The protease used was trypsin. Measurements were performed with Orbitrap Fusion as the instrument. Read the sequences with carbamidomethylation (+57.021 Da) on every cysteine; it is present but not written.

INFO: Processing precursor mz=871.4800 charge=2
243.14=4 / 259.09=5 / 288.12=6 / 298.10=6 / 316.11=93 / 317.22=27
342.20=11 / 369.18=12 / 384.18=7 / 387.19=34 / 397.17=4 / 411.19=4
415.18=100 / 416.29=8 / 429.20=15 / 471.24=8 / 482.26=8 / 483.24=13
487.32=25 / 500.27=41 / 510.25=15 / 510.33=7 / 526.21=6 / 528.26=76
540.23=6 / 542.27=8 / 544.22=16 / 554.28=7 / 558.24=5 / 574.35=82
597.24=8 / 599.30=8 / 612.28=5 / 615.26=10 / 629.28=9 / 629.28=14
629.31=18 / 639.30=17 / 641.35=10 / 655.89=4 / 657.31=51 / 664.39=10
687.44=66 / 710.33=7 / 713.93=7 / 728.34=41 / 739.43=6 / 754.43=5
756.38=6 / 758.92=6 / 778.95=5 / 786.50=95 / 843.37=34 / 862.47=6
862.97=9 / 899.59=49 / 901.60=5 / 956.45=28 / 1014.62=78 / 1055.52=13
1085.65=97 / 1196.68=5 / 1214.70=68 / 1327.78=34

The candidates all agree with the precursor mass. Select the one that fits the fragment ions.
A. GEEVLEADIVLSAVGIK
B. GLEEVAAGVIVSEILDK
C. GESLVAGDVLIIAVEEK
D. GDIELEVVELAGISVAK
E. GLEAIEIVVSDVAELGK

Answer: A (GEEVLEADIVLSAVGIK). The number of matched b and y ions is 21 for A, 4 for B, 1 for C, 10 for D and 1 for E.

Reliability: 99%
Peak identities: 259.09 -> EE internal | 288.12 -> a3 | 298.10 -> b3-H2O | 316.11 -> b3 | 317.22 -> y3 | 342.20 -> EVL internal | 387.19 -> a4 | 397.17 -> b4-H2O | 415.18 -> b4 | 416.29 -> y4 | 429.20 -> LEAD internal | 471.24 -> EEVL internal | 487.32 -> y5 | 500.27 -> a5 | 510.25 -> b5-H2O | 528.26 -> b5 | 574.35 -> y6 | 629.31 -> a6 | 639.30 -> b6-H2O | 657.31 -> b6 | 664.39 -> y13^2 | 687.44 -> y7 | 710.33 -> b7-H2O | 713.93 -> y14^2 | 728.34 -> b7 | 786.50 -> y8 | 843.37 -> b8 | 862.47 -> precursor-H2O^2 | 862.97 -> precursor-NH3^2 | 899.59 -> y9 | 956.45 -> b9 | 1014.62 -> y10 | 1055.52 -> b10 | 1085.65 -> y11 | 1196.68 -> y12-H2O | 1214.70 -> y12 | 1327.78 -> y13